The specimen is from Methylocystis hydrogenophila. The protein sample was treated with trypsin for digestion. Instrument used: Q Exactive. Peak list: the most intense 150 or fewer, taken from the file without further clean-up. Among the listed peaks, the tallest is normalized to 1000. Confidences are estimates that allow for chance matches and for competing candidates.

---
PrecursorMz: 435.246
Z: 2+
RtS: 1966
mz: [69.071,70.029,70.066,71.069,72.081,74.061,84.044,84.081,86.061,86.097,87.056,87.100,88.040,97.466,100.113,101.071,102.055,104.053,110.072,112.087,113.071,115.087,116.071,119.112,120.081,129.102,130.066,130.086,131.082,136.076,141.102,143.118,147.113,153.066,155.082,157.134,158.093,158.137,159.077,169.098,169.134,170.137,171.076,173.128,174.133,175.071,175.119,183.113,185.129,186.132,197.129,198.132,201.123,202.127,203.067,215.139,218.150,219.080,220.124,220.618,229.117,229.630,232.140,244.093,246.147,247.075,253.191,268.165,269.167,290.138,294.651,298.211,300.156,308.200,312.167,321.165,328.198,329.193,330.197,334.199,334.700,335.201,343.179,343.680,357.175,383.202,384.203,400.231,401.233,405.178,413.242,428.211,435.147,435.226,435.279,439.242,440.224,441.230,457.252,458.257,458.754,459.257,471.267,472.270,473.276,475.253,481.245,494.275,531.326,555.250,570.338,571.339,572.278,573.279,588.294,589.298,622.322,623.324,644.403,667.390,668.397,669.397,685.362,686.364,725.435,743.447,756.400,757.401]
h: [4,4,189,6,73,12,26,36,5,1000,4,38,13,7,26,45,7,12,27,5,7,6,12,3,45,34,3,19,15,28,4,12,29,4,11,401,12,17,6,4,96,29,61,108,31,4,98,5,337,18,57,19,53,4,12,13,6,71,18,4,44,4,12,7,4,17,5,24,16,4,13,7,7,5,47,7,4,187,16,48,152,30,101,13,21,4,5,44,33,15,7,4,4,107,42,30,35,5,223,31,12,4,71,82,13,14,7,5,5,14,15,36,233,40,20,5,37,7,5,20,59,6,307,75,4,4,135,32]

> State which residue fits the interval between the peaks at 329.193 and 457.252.
It works out to 128.059, which fits glutamine (Q) (residue mass 128.059).

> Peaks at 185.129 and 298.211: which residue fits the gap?
Difference 113.082, in line with leucine or isoleucine (L/I) (residue mass 113.084).

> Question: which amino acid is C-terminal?
Arginine [R].

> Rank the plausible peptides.
- LALDQPGR (confident)

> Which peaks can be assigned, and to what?
175.119 [y1] | 232.140 [y2] | 329.193 [y3] | 457.252 [y4] | 572.278 [y5] | 685.362 [y6] | 756.400 [y7] | 185.129 [b2] | 298.211 [b3] | 413.242 [b4] | 158.093 [y1-17] | 312.167 [y3-17] | 439.242 [y4-18] | 440.224 [y4-17] | 220.618 [y4-17(2+)] | 555.250 [y5-17] | 157.134 [a2] | 155.082 [internal-PG] | 201.123 [internal-LD-28] | 229.117 [internal-LD] | 244.093 [internal-DQ] | 300.156 [internal-ALD] | 357.175 [internal-LDQ] | 428.211 [internal-ALDQ] | 70.066 [immonium P] | 84.044 [immonium Q-17] | 86.097 [immonium L/I] | 88.040 [immonium D] | 101.071 [immonium Q] | 112.087 [immonium R-17] | 71.069 [immonium P iso1] | 87.100 [immonium L/I iso1] | 158.137 [a2 iso1] | 186.132 [b2 iso1] | 202.127 [internal-LD-28 iso1] | 330.197 [y3 iso1] | 441.230 [y4-17 iso1] | 458.257 [y4 iso1] | 459.257 [y4 iso2] | 573.279 [y5 iso1] | 686.364 [y6 iso1] | 757.401 [y7 iso1]

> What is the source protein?
Alpha/beta hydrolase (F7D13_09700, A0ABX6EI92, Methylocystis rosea), residues 118 to 125 (shared; other genes: 1).

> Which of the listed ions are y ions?
y1, y2, y3, y4, y5, y6 and y7.